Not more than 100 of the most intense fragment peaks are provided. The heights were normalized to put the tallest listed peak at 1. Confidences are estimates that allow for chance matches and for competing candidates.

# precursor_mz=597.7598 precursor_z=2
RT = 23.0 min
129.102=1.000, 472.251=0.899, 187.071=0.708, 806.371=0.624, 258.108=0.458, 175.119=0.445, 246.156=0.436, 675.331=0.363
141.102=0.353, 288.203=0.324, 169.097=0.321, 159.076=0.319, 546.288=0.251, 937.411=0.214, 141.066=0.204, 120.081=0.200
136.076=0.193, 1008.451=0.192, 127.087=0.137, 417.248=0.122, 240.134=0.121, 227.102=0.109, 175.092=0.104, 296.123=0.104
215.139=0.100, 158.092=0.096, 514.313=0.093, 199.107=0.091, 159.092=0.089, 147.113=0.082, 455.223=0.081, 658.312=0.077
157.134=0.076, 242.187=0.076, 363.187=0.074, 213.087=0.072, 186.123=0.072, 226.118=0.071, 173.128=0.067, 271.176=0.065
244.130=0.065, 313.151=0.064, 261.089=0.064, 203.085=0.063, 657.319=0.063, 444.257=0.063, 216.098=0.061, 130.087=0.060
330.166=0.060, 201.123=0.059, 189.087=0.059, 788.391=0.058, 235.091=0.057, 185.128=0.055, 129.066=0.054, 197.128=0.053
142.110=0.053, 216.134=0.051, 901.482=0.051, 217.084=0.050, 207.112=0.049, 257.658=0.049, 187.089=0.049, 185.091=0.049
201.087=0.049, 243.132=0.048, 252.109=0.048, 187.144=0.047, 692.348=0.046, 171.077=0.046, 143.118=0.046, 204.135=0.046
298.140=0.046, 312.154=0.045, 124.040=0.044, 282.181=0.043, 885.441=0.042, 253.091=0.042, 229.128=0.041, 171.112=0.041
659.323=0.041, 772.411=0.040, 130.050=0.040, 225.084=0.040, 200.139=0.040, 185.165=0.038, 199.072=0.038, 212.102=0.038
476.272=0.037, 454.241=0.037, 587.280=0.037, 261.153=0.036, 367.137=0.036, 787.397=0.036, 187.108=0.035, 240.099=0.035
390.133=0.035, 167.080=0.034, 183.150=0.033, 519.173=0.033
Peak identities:
y1: 175.119
y2: 288.203
y3: 417.248
y4: 546.288
y5: 675.331
y6: 806.371
y7: 937.411
y8: 1008.451
b2: 187.071
b3: 258.108
y1-NH3: 158.092
y2-NH3: 271.176
y5-H2O: 657.319
b3-H2O: 240.099
a2: 159.076
int. MEE: 390.133
int. MEEE: 519.173
Top candidate: GEAMMEEEIR [confident, 99%]
Modifications: none; Theoretical neutral mass: 1193.5057 Da; Precursor error: -0.5 ppm; Share of listed intensity explained: 35%; Backbone bonds with an ion: 8 of 9; Observed mass: 1193.505 Da

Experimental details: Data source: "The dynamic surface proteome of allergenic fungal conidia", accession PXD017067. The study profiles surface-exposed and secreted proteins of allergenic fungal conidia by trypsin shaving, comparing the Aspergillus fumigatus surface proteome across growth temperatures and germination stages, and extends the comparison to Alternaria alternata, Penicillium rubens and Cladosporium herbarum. Conditions of this sample: organism: Alternaria alternata; material: resting conidia. enzyme=trypsin. Instrument used: Q Exactive.